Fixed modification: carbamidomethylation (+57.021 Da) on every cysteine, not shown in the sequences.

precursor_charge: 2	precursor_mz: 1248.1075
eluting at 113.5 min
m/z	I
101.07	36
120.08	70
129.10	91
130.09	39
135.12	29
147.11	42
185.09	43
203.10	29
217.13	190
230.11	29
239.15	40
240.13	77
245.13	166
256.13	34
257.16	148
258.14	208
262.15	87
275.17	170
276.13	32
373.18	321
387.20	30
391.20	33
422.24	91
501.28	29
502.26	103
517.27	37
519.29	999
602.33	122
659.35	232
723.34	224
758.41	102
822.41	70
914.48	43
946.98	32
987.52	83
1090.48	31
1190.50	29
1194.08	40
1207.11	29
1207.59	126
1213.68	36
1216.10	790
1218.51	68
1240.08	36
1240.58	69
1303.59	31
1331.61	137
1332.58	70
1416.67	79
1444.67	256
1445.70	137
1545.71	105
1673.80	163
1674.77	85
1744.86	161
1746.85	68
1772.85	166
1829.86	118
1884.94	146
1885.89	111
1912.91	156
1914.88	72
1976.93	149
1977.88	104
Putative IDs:
1. TTANTDEEARELLTQVGM(ox)PFQK (0.99)
Theoretical neutral mass: 2494.2010 Da
Matched intensity: 77%
Backbone bonds with an ion: 11 of 21
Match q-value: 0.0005
Taxon: Bacillus subtilis
Cleavage: one end was not made by the enzyme
Labelled peaks: y4 (519.29), precursor-64^2 (1216.10), internal PFQ (373.18), b13 (1444.67), y6-64 (659.35), y6 (723.34), y2-17 (258.14), internal PF-28 (217.13), y2 (275.17), b16 (1772.85), internal PF (245.13), b15 (1673.80), a16 (1744.86), b18-64 (1912.91), b18 (1976.93), y2-18 (257.16), b12 (1331.61), y5-64 (602.33), b17 (1829.86), y4-17 (502.26), y7-64 (758.41), y3 (422.24), y1-18 (129.10), y9-64 (987.52), F immonium (120.08), y7 (822.41), b11 (1218.51), b2-18 (185.09), y1 (147.11), y1-17 (130.09), y11-64 (1213.68), Q immonium (101.07), b3-18 (256.13), internal FQ (276.13), internal TQ (230.11), b2 (203.10), y4-18 (501.28)

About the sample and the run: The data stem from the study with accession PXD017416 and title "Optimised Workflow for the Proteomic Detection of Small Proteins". Organism(s): Bacillus subtilis subsp. subtilis str. 168. Experimental condition: strain: 168 trp+; material: cells (intracellular proteins); extract: Lys-C digest; method: Q Exactive, HCD. Peptide fragmentation: HCD.